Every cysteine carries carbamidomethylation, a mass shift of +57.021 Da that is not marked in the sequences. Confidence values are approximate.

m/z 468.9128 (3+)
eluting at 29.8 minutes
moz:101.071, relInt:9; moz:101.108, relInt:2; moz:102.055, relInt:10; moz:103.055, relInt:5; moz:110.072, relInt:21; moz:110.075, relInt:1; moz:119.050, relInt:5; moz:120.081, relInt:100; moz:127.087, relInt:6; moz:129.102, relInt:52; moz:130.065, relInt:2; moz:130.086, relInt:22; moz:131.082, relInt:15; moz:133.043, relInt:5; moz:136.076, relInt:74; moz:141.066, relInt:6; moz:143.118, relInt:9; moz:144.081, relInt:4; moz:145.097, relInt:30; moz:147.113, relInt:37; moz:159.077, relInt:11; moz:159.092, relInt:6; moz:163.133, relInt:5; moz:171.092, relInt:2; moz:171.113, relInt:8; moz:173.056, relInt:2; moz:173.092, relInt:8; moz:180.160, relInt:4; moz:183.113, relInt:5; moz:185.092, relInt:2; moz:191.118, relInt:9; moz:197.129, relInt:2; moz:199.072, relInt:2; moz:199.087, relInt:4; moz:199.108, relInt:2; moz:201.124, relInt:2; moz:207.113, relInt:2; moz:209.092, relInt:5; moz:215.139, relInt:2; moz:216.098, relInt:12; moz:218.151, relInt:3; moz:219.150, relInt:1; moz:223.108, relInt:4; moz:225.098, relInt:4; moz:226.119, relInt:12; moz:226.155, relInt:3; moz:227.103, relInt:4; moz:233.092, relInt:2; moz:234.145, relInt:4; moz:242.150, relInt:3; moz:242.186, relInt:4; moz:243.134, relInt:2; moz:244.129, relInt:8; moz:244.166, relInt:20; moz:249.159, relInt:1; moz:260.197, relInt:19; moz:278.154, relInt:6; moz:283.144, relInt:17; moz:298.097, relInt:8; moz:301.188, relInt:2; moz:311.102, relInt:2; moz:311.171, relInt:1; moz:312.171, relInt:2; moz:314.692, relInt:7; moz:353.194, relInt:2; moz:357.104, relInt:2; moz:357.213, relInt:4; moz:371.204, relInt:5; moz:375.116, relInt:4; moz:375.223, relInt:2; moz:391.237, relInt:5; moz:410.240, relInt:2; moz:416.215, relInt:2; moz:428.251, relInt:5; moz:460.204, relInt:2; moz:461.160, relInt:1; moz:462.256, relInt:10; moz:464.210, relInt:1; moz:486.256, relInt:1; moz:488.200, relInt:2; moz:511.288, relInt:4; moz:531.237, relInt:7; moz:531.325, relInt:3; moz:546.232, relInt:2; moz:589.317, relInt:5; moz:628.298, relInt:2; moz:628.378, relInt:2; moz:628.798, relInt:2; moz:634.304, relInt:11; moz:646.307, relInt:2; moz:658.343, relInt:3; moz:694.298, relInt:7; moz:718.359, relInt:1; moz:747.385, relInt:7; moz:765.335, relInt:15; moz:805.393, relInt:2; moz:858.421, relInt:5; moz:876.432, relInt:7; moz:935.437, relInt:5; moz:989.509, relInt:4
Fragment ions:
m/z 129.102: y1-H2O+
m/z 147.113: y1+
m/z 145.097: a2+
m/z 130.086: y1-NH3+
m/z 260.197: y2+
m/z 634.304: y6+
m/z 102.055: immonium E
m/z 462.256: y4+
m/z 173.092: b2+
m/z 876.432: y8+
m/z 747.385: y7+
m/z 428.251: int(ADKI)
m/z 858.421: y8-H2O+
m/z 989.509: y9+
m/z 357.213: y3-H2O+
m/z 375.116: int(GDSD)
m/z 511.288: b5-H2O+
m/z 242.186: y2-H2O+
m/z 658.343: b6+
m/z 375.223: y3+
m/z 101.108: immonium K
m/z 416.215: b4+
m/z 486.256: y9-H2O++
Best candidate: TADKIELGDSDLK (almost certain, 99%)
Mods: none | Chemical formula: C59H101N15O24 | Monoisotopic mass: 1403.7144 Da | Share of listed intensity explained: 32% | Bonds covered: 9 of 12 | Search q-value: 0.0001 | Measured neutral mass: 1403.717 Da
Another precursor seems to contribute: FYSAGLAYCHSK [z=3] - y2+ 234.145, y3+ 371.204, y4+ 531.237, y5+ 694.298, y6+ 765.335, y8+ 935.437

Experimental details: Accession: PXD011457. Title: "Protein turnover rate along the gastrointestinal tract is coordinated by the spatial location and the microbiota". organism=Mus musculus. Experimental condition: fraction: SAX fraction pH 3. Protease used: trypsin. Note that fragmentation was by HCD.